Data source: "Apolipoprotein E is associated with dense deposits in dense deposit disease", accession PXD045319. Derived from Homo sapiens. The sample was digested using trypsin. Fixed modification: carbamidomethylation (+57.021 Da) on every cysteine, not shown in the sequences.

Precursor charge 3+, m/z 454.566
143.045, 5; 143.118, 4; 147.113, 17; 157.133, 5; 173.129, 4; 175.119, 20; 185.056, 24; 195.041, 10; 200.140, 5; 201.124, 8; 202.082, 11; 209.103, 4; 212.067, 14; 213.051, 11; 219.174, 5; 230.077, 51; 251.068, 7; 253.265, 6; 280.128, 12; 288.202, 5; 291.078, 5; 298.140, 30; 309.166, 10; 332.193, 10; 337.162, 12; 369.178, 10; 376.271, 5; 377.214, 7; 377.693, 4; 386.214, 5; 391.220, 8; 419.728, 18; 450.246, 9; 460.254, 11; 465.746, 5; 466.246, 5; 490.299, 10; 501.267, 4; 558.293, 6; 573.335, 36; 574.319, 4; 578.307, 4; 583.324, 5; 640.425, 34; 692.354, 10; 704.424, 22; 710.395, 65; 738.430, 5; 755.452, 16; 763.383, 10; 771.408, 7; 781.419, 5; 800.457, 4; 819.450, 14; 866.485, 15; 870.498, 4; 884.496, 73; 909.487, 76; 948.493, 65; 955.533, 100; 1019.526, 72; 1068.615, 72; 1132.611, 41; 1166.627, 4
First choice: DNLAEDIM[Oxidation]RLR
Confidence: firm
Modifications: oxidation on M8; Molecular formula: C55H96N18O20S; Monoisotopic mass: 1360.6769 Da; Organism: Homo sapiens; Residues whose order the peaks leave open: D1-N2, I7-R9
Annotated peaks: y1 = 175.119, a2 = 202.082, b2-18 = 212.067, b2-17 = 213.051, b2 = 230.077, y2 = 288.202, y7-18(2+) = 465.746, y7-18(2+) 13C = 466.246, y8-18(2+) = 501.267, y9-17(2+) = 558.293, y5-64 = 640.425, y5 = 704.424, y6-64 = 755.452, y6 = 819.450, y7-64 = 884.496, y7 = 948.493, y8-64 = 955.533, y8 = 1019.526, y9-64 = 1068.615, y9 = 1132.611